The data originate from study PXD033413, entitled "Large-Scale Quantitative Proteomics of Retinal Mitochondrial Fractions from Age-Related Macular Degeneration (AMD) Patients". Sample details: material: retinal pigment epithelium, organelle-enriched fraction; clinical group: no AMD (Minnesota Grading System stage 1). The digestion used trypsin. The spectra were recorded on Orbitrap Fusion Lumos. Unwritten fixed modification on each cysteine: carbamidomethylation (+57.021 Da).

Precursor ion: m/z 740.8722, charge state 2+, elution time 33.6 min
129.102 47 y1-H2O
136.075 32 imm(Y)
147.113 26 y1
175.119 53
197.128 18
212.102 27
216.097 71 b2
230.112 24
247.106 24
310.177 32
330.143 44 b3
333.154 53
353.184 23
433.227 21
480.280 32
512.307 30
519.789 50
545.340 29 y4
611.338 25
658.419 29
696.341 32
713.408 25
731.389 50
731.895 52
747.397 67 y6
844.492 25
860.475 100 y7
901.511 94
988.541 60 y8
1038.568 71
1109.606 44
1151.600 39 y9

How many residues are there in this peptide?
The peptide is 12 residues long.

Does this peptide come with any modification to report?
No modification to report.

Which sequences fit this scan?
TNNYQLSDELRK
Confidence: 0.99
Probably mixed in: ELQAHGADELLKR, charge 2, m/z 740.40; its peaks: y1 175.119, y7 844.492, y8 901.511, y9 1038.568, y10 1109.606